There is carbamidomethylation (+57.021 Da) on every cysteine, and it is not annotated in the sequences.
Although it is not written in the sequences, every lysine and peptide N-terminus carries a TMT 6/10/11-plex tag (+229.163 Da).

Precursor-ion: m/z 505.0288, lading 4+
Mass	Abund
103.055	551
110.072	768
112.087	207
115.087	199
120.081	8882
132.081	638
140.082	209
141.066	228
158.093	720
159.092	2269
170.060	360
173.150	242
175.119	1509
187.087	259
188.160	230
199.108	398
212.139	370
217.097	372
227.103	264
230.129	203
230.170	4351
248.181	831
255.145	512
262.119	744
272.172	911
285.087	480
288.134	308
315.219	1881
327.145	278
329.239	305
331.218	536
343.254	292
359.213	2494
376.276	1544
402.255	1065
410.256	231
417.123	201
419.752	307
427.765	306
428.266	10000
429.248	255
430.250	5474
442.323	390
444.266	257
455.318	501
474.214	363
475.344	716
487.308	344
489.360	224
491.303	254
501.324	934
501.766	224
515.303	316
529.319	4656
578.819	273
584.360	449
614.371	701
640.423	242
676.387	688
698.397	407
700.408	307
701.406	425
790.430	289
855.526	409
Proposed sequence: EAVFNAWDPEKPR
Assignment confidence: 0.99
Alternatives: none
Modified residues: only the fixed ones | Chemical formula: C87[13C]8H143N21[15N]2O25 | Calculated monoisotopic mass: 2016.0835 Da | Error: +1.3 ppm | Matched intensity: 78% | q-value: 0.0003 | Stretches of unproven order: W7-D8, P9-E10
Fragment assignments: 112.087 imm R-NH3, 120.081 imm F, 158.093 y1-NH3, 159.092 imm W, 175.119 y1, 199.108 internal PE-CO, 227.103 internal PE, 230.170 cleaved tag, 255.145 y2-NH3, 262.119 internal FN, 272.172 y2, 315.219 y3++, 331.218 a1, 359.213 b1, 402.255 a2, 419.752 y5-NH3++, 428.266 y5++, 430.250 b2, 455.318 internal KP, 487.308 internal EK, 501.324 a3, 529.319 b3, 578.819 y7++, 584.360 internal PEK, 676.387 b4, 790.430 b5, 855.526 y5

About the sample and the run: The biological material was derived from Emiliania huxleyi. Cells sonicated in SDS buffer, FASP/on-filter tryptic digest, TMT labelling, C18 desalting; nanoLC (EASY-nLC 1000, C18, 4 h gradient) on Q Exactive HF. Peptides were produced with trypsin as the protease. The fragmentation method was HCD, and the measurements were made on Q Exactive HF.